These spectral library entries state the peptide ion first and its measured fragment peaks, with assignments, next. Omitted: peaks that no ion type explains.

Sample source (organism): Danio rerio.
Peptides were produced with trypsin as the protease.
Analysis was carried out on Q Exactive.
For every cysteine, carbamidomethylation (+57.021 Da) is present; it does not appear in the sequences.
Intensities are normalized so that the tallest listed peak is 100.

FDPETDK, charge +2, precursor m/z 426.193
70.066 49 immonium P
74.061 10 immonium T
84.045 7 immonium E-H2O
84.081 21 immonium K-NH3
88.040 2 immonium D
102.056 4 immonium E
120.081 100 immonium F
129.102 21 y1-H2O
130.086 7 y1-NH3
147.113 15 y1
185.091 4 internal DP-CO
199.108 7 internal PE-CO
213.087 1 internal DP
227.102 10 internal PE
235.108 33 a2
244.129 1 y2-H2O
262.140 7 y2
263.102 14 b2
295.145 20 y5^2+
328.149 5 internal PET
345.178 1 y3-H2O
363.187 16 y3
443.177 10 internal DPET
474.220 4 y4-H2O
492.230 7 y4
571.271 4 y5-H2O
589.282 28 y5
Confidence: almost certain, 99%

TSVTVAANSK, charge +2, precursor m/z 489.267
72.082 100 immonium V
74.061 17 a1
84.081 8 immonium K-NH3
87.056 7 immonium N
129.102 12 y1-H2O
130.086 2 y1-NH3
143.082 4 internal AA
147.113 5 y1
159.113 5 internal SV-CO
161.092 15 a2
171.076 7 b2-H2O
173.128 11 internal VT-CO
183.112 2 internal VT-H2O
186.087 3 internal AN
187.108 1 internal SV
189.087 16 b2
201.123 10 internal VT
216.134 1 y2-H2O
234.144 5 y2
270.145 9 b3-H2O
272.160 3 internal TVA
288.155 1 b3
331.162 3 y3-NH3
343.196 1 internal TVAA
348.187 6 y3
371.192 2 b4-H2O
419.224 7 y4
473.237 1 y5-NH3
589.328 9 y6
690.377 16 y7
789.440 3 y8
Confidence: almost certain, 99%